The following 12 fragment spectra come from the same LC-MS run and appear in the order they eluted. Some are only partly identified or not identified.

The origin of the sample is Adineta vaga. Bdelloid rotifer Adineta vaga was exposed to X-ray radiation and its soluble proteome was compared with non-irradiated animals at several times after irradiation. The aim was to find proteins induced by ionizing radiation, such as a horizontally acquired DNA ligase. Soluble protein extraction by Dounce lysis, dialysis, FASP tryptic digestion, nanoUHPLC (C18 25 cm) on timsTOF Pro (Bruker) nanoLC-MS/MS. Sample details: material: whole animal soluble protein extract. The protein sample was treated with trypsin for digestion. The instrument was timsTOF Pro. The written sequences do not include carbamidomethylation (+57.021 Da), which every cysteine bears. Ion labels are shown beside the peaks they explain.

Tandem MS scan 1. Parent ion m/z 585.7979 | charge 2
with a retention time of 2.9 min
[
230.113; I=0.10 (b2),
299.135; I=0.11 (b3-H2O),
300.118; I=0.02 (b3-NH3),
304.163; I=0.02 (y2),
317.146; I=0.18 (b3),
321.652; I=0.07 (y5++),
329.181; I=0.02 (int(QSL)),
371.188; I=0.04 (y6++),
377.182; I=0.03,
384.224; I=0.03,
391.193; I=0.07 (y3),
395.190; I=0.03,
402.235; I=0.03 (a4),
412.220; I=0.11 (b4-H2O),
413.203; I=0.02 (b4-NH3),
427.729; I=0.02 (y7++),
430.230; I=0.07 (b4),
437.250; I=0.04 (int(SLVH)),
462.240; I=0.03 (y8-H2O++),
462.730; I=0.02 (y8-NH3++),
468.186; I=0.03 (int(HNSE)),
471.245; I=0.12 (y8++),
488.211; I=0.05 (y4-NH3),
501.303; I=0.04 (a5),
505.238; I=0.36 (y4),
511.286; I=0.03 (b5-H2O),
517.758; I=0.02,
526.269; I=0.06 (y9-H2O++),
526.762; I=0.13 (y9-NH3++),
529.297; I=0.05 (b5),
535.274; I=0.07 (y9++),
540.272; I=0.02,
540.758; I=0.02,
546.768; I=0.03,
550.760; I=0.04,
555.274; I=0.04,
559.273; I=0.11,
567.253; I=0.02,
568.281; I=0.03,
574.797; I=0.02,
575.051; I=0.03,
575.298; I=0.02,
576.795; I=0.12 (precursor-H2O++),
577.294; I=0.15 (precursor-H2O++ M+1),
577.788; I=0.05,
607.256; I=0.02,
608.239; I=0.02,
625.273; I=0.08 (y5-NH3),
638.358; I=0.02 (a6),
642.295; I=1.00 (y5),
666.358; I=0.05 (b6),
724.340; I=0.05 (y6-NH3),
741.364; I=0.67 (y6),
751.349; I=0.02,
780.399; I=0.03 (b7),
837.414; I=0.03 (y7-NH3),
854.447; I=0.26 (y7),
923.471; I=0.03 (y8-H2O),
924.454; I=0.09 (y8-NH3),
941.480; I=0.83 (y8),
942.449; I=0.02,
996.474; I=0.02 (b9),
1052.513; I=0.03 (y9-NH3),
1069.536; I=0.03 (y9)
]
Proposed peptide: TQSLVHNSER (0.99)
Theoretical neutral mass: 1169.5789 Da | Bonds covered: 9 of 9 | Stretches of unproven order: none

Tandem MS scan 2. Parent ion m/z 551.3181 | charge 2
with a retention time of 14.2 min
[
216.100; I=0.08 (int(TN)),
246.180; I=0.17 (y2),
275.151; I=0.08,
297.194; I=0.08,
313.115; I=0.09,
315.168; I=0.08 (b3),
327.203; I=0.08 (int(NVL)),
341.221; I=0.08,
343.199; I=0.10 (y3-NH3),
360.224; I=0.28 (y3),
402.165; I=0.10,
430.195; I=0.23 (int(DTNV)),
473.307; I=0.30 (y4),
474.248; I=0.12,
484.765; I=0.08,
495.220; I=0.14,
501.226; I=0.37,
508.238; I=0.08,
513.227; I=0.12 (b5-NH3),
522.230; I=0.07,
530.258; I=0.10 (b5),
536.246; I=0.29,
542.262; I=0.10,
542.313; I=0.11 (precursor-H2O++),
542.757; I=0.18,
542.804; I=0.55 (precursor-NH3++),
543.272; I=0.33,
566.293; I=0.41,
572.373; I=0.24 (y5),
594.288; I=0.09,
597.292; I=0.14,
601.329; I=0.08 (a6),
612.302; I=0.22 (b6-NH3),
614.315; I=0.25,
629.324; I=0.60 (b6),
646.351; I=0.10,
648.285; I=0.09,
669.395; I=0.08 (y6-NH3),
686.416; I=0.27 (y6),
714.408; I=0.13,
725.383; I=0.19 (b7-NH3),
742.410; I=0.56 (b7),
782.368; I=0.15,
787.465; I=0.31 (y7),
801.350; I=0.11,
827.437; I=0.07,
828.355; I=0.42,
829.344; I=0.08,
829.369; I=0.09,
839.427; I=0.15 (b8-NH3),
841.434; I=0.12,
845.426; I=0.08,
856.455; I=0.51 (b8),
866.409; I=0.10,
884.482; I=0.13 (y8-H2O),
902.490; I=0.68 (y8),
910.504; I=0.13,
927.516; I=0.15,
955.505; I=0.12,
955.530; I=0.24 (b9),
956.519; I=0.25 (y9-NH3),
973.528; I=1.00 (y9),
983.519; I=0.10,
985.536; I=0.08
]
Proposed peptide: KADTNVLNVK (0.99)
Theoretical neutral mass: 1100.6190 Da | Bonds covered: 9 of 9 | Stretches of unproven order: none
Probably mixed in: RYTDYEVR [z=2] - 536.25 (b4); 566.29 (y4); 782.37 (y6); 828.36 (b6)

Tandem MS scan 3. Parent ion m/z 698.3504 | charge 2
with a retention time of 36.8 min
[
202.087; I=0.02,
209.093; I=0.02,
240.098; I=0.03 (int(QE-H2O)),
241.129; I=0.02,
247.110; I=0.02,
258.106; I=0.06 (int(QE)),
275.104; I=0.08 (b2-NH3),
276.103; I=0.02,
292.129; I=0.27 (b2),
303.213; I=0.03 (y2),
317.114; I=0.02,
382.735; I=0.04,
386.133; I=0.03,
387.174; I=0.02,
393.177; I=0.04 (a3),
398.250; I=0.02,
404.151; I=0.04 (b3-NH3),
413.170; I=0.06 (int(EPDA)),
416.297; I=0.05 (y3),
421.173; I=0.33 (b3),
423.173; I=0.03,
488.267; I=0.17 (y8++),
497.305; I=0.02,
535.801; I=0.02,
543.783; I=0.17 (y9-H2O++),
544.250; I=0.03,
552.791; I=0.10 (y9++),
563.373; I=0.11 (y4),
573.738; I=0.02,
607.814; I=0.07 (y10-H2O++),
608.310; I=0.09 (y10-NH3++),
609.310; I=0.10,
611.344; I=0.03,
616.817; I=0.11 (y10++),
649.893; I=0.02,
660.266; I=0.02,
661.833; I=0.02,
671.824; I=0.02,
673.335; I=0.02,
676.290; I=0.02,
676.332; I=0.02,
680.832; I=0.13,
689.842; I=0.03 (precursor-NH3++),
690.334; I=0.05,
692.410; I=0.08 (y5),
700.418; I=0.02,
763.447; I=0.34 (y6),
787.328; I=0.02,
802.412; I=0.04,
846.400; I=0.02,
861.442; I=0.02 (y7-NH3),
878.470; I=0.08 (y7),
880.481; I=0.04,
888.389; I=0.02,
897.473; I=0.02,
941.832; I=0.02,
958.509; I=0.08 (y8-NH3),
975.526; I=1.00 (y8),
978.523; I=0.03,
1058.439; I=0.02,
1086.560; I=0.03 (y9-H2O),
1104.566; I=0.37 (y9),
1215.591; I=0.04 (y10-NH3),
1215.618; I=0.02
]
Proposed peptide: YQEPDAEFLKR (0.99)
Theoretical neutral mass: 1394.6830 Da | Bonds covered: 9 of 10 | Stretches of unproven order: K10-R11

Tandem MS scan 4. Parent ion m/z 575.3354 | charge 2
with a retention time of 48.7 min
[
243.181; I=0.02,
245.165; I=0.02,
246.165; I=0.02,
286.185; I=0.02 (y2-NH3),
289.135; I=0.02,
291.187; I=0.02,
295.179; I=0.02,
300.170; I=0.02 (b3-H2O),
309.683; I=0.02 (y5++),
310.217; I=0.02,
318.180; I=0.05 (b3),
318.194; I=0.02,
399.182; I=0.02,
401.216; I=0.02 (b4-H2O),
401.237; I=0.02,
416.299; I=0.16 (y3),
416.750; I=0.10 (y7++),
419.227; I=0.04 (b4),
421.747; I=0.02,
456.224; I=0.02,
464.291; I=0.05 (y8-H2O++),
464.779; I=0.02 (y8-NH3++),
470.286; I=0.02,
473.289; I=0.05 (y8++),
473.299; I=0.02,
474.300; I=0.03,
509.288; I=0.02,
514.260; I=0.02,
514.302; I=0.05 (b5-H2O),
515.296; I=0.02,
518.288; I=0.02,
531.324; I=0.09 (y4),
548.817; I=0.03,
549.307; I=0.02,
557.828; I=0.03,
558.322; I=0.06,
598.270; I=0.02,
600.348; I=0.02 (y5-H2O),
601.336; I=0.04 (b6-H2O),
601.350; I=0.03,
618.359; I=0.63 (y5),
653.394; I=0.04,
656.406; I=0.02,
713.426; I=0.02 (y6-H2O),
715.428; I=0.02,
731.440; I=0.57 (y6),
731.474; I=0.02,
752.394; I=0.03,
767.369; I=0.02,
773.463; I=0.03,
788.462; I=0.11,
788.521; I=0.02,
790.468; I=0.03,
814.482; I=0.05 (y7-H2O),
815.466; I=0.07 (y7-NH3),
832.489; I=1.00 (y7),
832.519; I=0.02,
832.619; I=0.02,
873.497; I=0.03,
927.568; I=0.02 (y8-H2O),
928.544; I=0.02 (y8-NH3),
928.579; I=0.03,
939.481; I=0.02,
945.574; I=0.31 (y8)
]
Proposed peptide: GFLTLSDLKR (0.99)
Theoretical neutral mass: 1148.6554 Da | Bonds covered: 6 of 9 | Stretches of unproven order: G1-F2, L8-R10

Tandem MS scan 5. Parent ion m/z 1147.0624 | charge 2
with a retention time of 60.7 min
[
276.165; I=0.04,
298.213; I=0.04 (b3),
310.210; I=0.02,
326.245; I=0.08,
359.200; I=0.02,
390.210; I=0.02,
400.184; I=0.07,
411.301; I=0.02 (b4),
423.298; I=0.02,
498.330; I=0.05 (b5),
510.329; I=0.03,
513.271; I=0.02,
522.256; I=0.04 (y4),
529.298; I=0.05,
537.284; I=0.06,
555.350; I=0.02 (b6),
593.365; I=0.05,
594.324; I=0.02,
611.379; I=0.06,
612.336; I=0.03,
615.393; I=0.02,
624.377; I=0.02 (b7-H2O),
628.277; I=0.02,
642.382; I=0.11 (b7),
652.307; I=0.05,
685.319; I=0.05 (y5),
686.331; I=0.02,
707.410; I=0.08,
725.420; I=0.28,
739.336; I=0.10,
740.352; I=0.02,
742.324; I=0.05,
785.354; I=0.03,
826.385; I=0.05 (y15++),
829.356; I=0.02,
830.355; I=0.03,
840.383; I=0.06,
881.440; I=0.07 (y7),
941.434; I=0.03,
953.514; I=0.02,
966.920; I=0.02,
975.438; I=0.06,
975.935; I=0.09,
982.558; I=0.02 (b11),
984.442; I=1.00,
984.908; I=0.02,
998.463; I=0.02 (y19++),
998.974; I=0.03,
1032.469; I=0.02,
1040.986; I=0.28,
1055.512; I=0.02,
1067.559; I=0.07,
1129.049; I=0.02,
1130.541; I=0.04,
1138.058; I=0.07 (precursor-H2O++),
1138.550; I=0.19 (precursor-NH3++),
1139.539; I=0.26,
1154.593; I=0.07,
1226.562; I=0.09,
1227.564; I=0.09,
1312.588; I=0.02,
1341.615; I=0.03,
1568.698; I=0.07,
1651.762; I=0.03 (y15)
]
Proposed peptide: AIIISGSPGSVNDSNPVYYDPK (0.90)
Theoretical neutral mass: 2292.1274 Da | Bonds covered: 9 of 21 | Stretches of unproven order: A1-I3, P8-V11, N12-N15, P16-V17, Y19-K22

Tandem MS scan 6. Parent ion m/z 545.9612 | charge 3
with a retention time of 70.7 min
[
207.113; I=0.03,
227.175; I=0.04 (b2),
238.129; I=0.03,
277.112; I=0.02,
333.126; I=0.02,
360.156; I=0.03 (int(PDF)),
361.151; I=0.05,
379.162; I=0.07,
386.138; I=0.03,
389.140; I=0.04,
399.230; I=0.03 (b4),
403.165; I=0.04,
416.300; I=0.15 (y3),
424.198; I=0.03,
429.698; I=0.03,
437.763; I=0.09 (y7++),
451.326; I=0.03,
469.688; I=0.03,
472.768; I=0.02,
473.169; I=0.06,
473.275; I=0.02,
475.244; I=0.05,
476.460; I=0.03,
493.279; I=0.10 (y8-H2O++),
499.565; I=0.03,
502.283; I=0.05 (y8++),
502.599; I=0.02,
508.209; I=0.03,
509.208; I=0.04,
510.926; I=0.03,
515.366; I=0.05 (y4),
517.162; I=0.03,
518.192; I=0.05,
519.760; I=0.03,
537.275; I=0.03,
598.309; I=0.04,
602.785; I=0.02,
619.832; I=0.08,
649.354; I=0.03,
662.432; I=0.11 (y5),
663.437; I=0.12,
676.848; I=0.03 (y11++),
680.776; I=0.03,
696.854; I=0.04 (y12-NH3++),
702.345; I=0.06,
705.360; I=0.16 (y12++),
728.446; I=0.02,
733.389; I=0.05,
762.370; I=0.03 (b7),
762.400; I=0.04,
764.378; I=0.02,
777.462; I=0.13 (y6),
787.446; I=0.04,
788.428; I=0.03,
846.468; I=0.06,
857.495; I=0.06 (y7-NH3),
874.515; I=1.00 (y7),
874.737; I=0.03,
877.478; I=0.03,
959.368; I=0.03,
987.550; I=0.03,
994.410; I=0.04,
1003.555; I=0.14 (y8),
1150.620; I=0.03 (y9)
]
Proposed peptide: ILGDSFEPDFVLKR (0.50) / LLGDSFEPDFVLKR (0.50)
These differ only by I and L, which have the same mass.

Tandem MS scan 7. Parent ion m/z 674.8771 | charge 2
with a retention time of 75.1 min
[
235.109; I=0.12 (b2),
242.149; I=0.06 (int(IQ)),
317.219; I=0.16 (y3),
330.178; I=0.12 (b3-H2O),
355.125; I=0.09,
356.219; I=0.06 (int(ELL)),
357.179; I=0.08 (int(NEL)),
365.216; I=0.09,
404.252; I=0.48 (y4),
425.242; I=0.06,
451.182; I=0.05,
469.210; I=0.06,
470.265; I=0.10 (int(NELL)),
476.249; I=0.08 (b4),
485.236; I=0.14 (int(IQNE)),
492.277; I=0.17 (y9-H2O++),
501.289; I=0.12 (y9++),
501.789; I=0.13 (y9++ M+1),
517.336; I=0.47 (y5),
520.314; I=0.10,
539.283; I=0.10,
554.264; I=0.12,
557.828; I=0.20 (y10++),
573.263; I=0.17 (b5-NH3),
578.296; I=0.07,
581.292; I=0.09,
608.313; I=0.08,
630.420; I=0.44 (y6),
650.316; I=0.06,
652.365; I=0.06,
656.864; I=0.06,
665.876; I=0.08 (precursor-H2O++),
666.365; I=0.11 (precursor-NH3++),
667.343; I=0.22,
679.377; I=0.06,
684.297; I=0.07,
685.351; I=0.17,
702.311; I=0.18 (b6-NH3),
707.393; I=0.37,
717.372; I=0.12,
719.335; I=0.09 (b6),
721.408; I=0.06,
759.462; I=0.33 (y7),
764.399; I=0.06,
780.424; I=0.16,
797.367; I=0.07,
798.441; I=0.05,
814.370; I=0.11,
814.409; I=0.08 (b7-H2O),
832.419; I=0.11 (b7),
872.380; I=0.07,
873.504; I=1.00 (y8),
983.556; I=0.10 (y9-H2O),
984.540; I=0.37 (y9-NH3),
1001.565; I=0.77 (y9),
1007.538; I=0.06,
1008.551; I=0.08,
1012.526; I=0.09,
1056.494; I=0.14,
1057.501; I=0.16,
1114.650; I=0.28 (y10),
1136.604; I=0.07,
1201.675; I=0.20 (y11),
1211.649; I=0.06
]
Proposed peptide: FSIQNELLSLGK (0.99)
Theoretical neutral mass: 1347.7398 Da | Bonds covered: 9 of 11 | Stretches of unproven order: L10-K12

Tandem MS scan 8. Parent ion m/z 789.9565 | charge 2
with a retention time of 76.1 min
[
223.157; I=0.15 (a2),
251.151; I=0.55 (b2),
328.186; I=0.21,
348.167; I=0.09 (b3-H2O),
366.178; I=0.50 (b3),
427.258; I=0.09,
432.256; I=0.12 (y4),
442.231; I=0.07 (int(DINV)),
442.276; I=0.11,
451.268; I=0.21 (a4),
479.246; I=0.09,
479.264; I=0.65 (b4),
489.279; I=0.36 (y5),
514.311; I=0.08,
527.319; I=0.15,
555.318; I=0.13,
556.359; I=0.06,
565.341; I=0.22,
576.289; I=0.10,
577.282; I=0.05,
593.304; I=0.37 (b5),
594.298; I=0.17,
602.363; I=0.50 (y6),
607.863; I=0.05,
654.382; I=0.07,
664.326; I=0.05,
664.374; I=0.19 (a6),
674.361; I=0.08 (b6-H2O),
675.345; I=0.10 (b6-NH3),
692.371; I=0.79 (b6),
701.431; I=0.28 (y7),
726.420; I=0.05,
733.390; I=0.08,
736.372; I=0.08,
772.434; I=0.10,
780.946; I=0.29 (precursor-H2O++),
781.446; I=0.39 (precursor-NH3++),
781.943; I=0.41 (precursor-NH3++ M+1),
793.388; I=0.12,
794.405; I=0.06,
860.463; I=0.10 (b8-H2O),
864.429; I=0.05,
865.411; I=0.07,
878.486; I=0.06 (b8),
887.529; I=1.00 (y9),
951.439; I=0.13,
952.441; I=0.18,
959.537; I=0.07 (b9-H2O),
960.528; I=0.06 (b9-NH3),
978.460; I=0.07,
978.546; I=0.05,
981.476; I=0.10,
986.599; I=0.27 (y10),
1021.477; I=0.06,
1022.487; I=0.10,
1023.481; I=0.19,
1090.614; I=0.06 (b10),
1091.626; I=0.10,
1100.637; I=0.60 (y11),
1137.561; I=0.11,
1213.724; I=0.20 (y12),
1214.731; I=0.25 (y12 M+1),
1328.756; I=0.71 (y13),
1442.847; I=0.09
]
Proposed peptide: HLDINVVSVIGGLSR (0.99)
Theoretical neutral mass: 1577.8889 Da | Bonds covered: 9 of 14 | Stretches of unproven order: H1-L2, V7-S8, G12-R15

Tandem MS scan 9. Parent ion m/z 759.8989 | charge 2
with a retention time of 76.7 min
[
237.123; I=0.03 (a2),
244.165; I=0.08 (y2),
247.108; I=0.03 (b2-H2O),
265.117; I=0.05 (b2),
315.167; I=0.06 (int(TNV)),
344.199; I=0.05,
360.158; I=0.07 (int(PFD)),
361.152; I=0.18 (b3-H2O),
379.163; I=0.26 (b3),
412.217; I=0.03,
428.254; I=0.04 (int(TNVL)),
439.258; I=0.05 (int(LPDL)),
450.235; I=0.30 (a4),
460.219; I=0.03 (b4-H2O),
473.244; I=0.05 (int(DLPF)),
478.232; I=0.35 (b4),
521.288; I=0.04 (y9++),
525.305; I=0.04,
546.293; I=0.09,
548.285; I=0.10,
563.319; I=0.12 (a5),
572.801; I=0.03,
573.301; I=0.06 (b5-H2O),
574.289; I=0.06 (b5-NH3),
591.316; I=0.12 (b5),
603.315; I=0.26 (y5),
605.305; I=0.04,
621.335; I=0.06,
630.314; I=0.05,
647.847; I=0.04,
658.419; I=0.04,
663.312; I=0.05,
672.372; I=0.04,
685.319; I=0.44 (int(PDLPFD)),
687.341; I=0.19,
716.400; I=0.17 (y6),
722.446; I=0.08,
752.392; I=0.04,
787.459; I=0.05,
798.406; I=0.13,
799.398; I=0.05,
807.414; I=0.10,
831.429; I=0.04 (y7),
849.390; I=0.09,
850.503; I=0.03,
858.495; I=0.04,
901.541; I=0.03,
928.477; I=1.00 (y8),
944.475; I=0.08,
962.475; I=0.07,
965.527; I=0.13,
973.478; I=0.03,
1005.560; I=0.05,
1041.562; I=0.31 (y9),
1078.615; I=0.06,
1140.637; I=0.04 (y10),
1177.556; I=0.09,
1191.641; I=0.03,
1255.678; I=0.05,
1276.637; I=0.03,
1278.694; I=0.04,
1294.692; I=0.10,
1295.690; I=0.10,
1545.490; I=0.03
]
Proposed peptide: YTNVLPDLPFDPK (0.99)
Theoretical neutral mass: 1517.7766 Da | Bonds covered: 8 of 12 | Stretches of unproven order: Y1-T2, P9-D11, P12-K13

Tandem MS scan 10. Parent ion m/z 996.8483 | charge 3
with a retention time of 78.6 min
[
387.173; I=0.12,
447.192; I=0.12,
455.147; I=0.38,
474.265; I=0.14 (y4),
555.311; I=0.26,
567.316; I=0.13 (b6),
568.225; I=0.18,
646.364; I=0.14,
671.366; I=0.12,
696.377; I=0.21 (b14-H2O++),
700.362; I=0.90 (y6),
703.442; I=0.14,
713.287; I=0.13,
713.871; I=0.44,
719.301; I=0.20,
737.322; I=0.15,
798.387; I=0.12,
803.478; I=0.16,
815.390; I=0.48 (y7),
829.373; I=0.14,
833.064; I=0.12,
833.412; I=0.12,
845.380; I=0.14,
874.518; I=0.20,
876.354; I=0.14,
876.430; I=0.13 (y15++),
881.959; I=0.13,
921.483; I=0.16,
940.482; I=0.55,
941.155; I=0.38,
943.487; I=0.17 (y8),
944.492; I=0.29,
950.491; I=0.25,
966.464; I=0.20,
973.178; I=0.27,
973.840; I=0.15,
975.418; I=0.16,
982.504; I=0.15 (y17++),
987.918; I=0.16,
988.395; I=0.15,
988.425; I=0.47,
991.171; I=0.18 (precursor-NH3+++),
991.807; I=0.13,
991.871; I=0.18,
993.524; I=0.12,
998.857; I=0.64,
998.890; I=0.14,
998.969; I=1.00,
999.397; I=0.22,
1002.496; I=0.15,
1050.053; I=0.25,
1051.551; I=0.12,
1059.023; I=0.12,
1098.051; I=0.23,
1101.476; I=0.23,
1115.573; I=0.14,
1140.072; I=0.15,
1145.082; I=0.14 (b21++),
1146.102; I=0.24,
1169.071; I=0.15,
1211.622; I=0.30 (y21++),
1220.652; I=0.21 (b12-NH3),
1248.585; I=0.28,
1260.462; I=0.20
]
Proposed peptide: AVGPEITKNDLVTAYCSLLKDPEAEVR (0.90)
Theoretical neutral mass: 2987.5274 Da | Bonds covered: 7 of 26 | Stretches of unproven order: A1-I6, T7-D10, L11-V12, T13-L19, P22-E23, A24-R27

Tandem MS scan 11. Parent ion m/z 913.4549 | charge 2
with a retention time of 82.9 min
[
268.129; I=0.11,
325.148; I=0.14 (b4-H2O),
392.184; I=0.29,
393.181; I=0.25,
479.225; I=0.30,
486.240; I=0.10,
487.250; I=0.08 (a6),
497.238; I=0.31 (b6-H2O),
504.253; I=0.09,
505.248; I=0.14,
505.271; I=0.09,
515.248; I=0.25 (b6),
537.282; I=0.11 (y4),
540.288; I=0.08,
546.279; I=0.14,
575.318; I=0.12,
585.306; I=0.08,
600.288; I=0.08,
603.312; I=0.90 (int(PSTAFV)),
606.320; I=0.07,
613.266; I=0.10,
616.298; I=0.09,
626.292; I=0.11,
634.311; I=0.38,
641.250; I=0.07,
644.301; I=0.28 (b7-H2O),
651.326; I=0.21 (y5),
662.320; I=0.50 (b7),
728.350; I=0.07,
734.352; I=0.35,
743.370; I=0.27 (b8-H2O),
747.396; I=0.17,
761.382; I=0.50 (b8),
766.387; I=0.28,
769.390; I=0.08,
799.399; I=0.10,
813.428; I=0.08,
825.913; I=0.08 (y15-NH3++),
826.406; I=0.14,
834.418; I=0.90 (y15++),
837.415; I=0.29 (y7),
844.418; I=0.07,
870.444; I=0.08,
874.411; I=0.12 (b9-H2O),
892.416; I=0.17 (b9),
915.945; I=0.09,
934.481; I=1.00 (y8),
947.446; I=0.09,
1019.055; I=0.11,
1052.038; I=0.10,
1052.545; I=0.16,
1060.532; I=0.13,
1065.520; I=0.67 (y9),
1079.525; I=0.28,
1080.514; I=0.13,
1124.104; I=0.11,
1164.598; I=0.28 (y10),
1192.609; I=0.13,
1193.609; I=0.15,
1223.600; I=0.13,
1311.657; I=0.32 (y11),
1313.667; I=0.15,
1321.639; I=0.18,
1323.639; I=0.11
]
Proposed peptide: SAPSTAFVMPSVNFWGK (0.99)
Theoretical neutral mass: 1824.8869 Da | Bonds covered: 8 of 16 | Stretches of unproven order: S1-A2, P3-A6, S11-V12, F14-K17

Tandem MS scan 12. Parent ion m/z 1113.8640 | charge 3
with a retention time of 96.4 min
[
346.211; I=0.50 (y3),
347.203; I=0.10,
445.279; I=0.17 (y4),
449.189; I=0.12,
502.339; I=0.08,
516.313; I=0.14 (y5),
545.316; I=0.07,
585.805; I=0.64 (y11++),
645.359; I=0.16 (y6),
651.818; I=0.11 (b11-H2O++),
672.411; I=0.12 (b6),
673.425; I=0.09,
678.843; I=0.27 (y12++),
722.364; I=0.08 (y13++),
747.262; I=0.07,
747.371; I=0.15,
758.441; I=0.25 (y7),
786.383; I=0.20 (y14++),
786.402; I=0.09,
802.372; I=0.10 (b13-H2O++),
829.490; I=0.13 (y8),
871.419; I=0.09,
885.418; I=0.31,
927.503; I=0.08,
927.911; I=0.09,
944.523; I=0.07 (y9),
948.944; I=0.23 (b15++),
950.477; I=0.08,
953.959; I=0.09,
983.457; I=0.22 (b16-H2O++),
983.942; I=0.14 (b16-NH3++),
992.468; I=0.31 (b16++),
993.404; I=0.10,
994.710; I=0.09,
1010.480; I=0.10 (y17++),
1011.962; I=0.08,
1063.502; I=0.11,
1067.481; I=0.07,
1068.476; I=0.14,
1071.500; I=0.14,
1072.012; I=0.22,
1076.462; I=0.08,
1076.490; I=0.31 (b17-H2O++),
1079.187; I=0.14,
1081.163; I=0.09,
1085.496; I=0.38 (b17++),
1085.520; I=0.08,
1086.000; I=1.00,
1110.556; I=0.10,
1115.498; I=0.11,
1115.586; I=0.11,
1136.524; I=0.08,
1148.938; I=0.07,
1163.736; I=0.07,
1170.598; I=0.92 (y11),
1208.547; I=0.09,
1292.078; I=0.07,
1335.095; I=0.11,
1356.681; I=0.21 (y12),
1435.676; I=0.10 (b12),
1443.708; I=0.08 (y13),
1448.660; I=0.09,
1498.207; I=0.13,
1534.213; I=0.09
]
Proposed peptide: KFPSLVNCCTIDWFQSWPEDALEAVAQK (0.99)
Theoretical neutral mass: 3338.5740 Da | Bonds covered: 14 of 27 | Stretches of unproven order: K1-V6, N7-I11, W13-F14, P18-E19, A26-K28